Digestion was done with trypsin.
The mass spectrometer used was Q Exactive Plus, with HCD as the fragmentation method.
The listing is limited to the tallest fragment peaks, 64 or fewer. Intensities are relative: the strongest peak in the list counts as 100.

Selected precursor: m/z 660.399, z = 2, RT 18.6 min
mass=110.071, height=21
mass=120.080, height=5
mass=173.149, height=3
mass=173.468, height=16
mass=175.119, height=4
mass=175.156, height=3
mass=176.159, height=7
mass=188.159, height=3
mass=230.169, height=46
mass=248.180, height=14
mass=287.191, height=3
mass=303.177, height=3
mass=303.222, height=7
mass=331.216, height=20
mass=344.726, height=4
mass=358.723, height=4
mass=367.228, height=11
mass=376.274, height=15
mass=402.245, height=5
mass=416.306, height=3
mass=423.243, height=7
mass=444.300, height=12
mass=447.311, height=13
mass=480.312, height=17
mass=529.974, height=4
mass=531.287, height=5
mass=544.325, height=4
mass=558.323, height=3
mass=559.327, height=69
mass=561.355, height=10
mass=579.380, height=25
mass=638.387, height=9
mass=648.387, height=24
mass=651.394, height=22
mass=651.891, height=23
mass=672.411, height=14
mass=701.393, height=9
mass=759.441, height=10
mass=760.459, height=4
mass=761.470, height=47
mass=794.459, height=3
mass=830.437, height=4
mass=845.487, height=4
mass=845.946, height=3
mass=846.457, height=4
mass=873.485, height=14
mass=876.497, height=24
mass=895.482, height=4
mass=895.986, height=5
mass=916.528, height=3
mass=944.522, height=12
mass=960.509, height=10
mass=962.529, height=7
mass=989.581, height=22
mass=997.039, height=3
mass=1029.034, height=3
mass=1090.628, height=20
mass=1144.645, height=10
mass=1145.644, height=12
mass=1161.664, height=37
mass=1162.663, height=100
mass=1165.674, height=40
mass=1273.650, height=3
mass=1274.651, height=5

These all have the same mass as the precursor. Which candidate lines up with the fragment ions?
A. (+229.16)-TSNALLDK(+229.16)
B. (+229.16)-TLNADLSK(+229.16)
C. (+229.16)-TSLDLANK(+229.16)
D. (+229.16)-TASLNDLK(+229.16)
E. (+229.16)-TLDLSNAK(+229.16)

Option E, (+229.16)-TLDLSNAK(+229.16). Matched b and y ion counts: 4 for A, 6 for B, 6 for C, 4 for D and 14 for E.

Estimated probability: 99%
Fragment assignments: 376.274 [y(1)], 447.311 [y(2)], 561.355 [y(3)], 648.387 [y(4)], 761.470 [y(5)], 876.497 [y(6)], 989.581 [y(7)], 331.216 [b(1)], 444.300 [b(2)], 559.327 [b(3)], 672.411 [b(4)], 759.441 [b(5)], 873.485 [b(6)], 944.522 [b(7)], 544.325 [y(3)-17], 303.222 [a(1)], 416.306 [a(2)], 845.487 [a(6)], 916.528 [a(7)], 651.394 [precursor-18(2+)], 651.891 [precursor-17(2+)], 230.169 [whole tag]